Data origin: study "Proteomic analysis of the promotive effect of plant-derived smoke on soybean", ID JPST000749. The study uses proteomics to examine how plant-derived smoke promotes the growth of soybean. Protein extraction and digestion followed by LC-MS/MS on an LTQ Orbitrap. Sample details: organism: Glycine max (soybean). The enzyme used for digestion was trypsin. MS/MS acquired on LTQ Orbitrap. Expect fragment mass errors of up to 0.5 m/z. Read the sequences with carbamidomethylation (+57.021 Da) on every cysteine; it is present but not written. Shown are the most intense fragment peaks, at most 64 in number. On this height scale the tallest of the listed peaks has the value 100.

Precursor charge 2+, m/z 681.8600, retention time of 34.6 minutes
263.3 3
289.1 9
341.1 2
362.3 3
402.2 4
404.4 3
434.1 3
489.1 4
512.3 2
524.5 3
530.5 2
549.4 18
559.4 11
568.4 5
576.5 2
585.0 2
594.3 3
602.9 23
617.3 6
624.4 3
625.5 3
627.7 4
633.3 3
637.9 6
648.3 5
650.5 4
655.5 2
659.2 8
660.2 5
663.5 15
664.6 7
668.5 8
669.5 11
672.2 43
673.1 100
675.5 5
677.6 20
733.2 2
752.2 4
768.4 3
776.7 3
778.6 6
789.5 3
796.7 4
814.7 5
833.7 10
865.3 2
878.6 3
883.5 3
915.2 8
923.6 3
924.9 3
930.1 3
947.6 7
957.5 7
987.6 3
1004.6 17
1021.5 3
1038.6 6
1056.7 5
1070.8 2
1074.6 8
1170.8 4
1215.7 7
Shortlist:
1) SASIGNGVQFLNR, firm, 99%
PTMs: none
Precursor mass error: +0.2 ppm
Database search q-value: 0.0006
Residues whose order the peaks leave open: S1-A2, S3-I4, N12-R13
What each peak is:
- y(2), 289.1
- y(3), 402.2
- b(6)-H2O, 512.3
- b(6), 530.5
- y(4), 549.4
- y(10)^2 or a(7), 559.4
- y(11)^2, 602.9
- b(8)-H2O, 668.5
- b(8)-NH3, 669.5
- precursor-H2O^2, 673.1
- y(5), 677.6
- y(6), 776.7
- b(9), 814.7
- y(7), 833.7
- y(8), 947.6
- y(9)-NH3, 987.6
- y(9), 1004.6
- b(11)-H2O, 1056.7
- b(11), 1074.6
- b(12)-H2O, 1170.8